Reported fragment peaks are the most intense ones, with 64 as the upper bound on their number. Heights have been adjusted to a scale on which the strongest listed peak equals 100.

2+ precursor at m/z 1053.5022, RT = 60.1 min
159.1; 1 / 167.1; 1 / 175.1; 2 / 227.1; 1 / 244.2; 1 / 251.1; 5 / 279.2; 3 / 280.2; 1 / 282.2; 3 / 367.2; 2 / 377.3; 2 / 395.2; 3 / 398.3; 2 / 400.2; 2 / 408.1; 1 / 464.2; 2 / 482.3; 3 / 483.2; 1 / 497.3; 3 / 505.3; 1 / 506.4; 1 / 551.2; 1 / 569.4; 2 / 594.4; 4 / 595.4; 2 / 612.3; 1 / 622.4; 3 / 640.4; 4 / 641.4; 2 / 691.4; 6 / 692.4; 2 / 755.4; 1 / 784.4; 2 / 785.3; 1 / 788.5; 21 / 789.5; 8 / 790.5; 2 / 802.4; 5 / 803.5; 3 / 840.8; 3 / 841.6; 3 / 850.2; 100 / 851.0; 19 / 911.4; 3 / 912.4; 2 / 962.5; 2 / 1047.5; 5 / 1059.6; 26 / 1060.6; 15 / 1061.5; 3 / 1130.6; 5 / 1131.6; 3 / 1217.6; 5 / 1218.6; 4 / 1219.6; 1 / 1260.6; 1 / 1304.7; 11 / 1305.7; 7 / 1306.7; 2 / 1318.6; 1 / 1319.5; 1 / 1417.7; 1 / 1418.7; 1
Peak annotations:
  850.2 y17²⁺
  1059.6 y10
  788.5 y7
  1060.6 y10+i
  1304.7 y13
  789.5 y7+i
  1305.7 y13+i
  691.4 y6
  802.4 b7
  1217.6 y12
  251.1 a2
  1047.5 b10
  1130.6 y11
  594.4 y5
  1218.6 y12+i
  497.3 y4
  1131.6 y11+i
  803.5 b7+i
  279.2 b2
  962.5 y9
  692.4 y6+i
  595.4 y5+i
  175.1 y1
  400.2 y3
  1318.6 b13
  1319.5 b13+i
Ranking:
  DYEPPSLSSAPCAPPPPPQR	secure, 99%
PTMs: none
Molecular formula: C93H140N24O30S
Monoisotopic mass: 2104.9888 Da
Precursor error: +0.5 ppm
Matched intensity: 74%
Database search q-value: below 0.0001
Organism: Mus musculus
Measured neutral mass: 2104.990 Da
Stretches of unproven order: D1-Y2, P4-L7, C12-A13, P18-Q19

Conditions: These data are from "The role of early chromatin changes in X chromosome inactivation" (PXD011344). Sampled organism(s): Mus musculus. Sample details: strain: TX1072 female embryonic stem cell line or derived clone; material: embryonic stem cell nuclear extract; extract: anti-FLAG immunoprecipitation, on-bead digest. The sample was digested using trypsin. Mass spectrometer: Orbitrap Fusion. Fragmentation method: HCD. Fragment masses are of low resolution, good to about 0.5 m/z.